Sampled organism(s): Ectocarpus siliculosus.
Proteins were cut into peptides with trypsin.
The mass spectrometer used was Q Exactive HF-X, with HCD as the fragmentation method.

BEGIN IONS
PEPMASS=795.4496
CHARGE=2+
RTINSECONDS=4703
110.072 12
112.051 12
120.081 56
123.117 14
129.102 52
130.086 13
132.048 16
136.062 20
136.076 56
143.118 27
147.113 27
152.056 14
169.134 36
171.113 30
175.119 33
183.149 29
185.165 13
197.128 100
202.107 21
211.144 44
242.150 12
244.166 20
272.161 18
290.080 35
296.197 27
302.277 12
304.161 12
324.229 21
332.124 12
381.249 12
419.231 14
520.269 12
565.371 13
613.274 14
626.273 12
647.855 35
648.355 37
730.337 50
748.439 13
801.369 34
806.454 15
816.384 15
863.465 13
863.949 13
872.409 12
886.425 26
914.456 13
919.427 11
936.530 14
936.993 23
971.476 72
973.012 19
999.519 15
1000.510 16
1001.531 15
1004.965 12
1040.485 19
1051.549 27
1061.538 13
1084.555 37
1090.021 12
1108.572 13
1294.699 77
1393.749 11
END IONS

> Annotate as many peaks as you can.
175.119 y1 | 304.161 y2 | 730.337 y6 | 801.369 y7 | 914.456 y8 | 971.476 y9 | 1084.555 y10 | 1294.699 y12 | 647.855 y12^2+ | 197.128 b2 | 296.197 b3 | 169.134 a2 | 242.150 internal GLA | 324.229 internal PLL | 381.249 internal PLLG | 565.371 internal PLLGLA | 648.355 y12^2+ M+1

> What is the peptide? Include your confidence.
VPVPLLGLAPAEEER
Estimated confidence: 99%
Other possibilities: none in contention

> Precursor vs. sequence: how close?
The expected m/z is 795.4485, making the error +1.4 ppm.